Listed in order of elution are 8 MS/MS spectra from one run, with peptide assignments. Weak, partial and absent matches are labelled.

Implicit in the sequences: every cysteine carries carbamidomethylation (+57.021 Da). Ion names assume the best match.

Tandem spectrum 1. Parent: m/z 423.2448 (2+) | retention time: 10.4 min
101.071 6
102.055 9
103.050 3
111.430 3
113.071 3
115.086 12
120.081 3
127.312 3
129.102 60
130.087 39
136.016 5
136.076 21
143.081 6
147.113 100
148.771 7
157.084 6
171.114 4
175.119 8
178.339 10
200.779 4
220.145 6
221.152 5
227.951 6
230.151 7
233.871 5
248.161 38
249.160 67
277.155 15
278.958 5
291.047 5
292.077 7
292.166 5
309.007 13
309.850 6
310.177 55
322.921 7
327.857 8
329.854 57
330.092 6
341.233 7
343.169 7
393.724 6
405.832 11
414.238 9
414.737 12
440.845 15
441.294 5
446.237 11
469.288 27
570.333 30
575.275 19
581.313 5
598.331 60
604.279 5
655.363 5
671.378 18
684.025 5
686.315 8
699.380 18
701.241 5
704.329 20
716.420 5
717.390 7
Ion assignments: {"147.113": "y1", "248.161": "y2", "341.233": "b3", "469.288": "b4", "598.331": "b5", "699.380": "b6", "129.102": "y1-H2O", "130.087": "y1-NH3", "230.151": "y2-H2O", "671.378": "y6-H2O", "441.294": "a4", "570.333": "a5", "414.238": "precursor-H2O++", "414.737": "precursor-NH3++", "101.071": "immonium Q", "102.055": "immonium E"}
Possible sequences:
1. RLAQETK [0.60]

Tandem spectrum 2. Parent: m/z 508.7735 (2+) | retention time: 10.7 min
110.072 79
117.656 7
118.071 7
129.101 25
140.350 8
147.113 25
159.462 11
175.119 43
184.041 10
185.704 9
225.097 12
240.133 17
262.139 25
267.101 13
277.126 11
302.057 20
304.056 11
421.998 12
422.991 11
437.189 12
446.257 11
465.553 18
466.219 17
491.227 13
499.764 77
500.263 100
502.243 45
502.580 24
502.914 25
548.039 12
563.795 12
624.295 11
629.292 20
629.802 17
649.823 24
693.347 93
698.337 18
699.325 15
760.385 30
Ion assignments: no assignments
Possible sequences: unassigned

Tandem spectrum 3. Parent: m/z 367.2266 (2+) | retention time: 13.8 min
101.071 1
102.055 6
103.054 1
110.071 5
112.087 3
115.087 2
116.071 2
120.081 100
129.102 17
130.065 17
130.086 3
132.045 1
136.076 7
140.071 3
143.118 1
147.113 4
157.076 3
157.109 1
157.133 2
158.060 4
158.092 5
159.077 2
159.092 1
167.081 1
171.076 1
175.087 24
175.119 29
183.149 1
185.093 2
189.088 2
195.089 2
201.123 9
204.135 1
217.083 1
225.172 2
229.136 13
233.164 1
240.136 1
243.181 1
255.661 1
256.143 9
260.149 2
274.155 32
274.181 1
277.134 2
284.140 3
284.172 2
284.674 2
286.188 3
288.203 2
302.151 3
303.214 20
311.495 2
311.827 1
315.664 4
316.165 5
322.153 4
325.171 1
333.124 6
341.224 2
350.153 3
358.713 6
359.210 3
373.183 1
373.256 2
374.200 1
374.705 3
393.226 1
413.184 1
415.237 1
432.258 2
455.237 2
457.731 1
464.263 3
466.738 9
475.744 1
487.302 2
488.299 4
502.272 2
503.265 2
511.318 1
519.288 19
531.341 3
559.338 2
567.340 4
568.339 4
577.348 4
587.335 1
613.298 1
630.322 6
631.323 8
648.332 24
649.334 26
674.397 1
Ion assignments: no assignments
Possible sequences: unidentified

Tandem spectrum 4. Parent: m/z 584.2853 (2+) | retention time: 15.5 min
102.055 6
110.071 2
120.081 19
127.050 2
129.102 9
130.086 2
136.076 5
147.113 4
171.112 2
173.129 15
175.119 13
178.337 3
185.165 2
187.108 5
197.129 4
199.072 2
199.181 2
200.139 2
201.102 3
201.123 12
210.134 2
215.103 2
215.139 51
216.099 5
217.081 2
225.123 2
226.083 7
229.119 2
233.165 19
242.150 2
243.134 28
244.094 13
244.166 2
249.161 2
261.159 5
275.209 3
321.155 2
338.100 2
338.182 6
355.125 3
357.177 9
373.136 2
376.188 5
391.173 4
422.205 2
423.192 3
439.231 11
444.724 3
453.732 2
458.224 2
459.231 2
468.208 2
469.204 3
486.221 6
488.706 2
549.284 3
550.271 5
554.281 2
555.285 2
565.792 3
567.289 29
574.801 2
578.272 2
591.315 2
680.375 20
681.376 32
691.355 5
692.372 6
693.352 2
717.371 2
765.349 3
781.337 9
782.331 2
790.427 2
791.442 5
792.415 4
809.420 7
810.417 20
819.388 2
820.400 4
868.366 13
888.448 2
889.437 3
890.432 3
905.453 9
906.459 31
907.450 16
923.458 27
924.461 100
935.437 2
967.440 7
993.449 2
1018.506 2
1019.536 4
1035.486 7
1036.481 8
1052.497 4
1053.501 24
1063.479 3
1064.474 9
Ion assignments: no assignments
Possible sequences: none found

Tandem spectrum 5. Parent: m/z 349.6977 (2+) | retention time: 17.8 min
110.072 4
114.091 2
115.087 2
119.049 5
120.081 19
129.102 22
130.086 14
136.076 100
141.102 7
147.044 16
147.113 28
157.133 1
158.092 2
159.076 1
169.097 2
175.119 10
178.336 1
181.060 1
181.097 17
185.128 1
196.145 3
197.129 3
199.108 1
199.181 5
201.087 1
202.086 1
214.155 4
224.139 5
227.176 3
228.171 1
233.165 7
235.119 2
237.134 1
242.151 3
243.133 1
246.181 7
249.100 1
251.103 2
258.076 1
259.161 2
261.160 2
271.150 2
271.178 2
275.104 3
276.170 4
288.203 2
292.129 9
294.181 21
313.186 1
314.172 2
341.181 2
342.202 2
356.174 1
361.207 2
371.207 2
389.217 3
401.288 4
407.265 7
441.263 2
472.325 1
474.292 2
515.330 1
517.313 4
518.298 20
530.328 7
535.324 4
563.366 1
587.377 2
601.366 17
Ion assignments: no assignments
Possible sequences: unidentified

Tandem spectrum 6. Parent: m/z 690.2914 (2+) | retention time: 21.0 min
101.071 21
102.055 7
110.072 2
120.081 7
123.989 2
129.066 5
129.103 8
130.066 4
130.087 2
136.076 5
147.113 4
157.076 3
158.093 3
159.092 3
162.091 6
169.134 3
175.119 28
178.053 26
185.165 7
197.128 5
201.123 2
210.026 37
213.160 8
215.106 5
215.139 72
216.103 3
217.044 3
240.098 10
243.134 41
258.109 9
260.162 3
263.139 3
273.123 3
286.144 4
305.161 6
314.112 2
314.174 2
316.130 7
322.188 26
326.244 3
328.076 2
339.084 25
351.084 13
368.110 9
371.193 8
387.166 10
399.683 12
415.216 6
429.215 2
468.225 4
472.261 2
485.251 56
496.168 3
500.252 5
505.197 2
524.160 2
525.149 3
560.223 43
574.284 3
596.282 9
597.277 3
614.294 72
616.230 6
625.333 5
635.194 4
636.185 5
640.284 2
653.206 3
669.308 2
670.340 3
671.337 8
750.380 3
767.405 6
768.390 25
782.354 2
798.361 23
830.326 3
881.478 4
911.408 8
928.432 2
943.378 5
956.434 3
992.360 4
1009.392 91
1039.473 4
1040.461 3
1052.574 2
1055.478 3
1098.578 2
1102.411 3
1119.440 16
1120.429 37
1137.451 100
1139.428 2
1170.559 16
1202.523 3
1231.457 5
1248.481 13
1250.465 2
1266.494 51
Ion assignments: no assignments
Possible sequences: unknown

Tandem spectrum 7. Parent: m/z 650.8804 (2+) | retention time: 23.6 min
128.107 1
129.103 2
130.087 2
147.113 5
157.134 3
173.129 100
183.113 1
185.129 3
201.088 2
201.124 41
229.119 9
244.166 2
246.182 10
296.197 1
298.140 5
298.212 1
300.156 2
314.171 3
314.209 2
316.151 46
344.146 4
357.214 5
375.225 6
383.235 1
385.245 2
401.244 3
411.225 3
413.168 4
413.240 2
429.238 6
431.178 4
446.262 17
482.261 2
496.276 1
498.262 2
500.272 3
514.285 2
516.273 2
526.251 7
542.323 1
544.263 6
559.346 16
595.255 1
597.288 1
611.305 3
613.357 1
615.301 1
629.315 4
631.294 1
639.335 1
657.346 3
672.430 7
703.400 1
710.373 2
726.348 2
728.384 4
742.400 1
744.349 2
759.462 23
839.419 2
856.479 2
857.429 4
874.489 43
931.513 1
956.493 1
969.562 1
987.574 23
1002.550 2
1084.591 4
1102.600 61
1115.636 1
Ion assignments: {"147.113": "y1", "246.182": "y2", "185.129": "b2", "298.212": "b3", "129.103": "y1-H2O", "130.087": "y1-NH3", "429.238": "y8-NH3++", "157.134": "a2"}
Possible sequences:
1. IALEIGYPTPVK [0.25]
2. AILADLGIAESVK at M+1 [0.25]
The fragments do not clearly separate these candidates.
Further peaks fit a co-eluting peptide: SLDLDSIIAEVK, 2+, precursor 651.86. Ions: b2 201.124, b3 316.151, y3 375.225, y4 446.262, b5 544.263, y5 559.346, b6 631.294, y6 672.430, y7 759.462, y8 874.489, y9 987.574, y10 1102.600

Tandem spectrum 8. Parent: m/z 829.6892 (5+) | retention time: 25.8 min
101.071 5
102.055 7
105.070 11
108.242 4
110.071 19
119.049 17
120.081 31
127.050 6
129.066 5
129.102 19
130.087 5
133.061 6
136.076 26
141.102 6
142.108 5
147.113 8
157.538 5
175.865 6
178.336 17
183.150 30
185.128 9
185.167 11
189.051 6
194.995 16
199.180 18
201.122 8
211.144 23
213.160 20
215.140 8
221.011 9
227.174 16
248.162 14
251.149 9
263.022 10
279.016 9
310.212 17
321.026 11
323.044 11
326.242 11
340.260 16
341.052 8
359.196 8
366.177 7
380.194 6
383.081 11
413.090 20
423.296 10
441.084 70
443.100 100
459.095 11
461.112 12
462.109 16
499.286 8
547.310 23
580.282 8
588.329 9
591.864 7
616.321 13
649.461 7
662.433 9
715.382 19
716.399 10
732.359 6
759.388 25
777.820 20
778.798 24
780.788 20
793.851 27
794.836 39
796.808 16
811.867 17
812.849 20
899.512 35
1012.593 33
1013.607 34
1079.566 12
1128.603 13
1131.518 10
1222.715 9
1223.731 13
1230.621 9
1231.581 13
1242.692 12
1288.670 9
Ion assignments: no assignments
Possible sequences: none found

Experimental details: Origin (species): Vibrio cholerae O1 biovar El Tor str. N16961. Membrane fractions of Vibrio cholerae wild type, a glpG deletion mutant and an rssP insertion mutant were compared by label-free proteomics. The aim was to find proteins that need the rhomboid proteases GlpG or RssP for membrane localization. Sample conditions: strain: N16961; material: membrane fraction; fraction: gel band 10. Proteolysis: trypsin. Spectra from Orbitrap Fusion Lumos.